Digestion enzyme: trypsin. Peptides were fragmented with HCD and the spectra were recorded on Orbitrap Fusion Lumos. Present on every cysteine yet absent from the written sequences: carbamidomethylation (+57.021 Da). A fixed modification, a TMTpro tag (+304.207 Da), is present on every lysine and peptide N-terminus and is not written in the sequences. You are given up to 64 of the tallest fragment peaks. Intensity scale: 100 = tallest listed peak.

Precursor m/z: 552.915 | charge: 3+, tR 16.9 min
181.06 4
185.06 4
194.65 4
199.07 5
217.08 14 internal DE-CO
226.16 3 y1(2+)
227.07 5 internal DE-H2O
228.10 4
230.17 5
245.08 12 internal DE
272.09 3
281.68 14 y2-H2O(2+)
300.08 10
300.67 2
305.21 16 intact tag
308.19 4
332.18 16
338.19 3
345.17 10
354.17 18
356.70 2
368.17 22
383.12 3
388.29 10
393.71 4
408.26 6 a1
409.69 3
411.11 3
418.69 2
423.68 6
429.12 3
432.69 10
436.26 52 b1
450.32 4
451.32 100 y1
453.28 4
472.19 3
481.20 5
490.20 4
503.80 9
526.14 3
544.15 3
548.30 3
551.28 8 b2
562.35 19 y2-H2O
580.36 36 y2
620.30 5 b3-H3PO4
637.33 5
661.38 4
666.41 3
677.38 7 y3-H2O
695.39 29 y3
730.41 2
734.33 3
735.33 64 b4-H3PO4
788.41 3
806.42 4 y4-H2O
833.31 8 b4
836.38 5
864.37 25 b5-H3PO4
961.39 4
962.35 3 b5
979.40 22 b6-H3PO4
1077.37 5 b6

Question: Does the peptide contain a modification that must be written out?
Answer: The answer is yes: phosphorylation on S3.

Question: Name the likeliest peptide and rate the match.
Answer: MDS[Phospho]DEDEK
Confidence: high

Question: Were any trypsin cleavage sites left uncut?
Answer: It has none.

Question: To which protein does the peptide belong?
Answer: Protein IWS1 homolog (IWS1, Q96ST2), residues 375 to 382.

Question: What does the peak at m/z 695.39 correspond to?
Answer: m/z 695.39 is y3: the last 3 residues (DEK), charge 1+.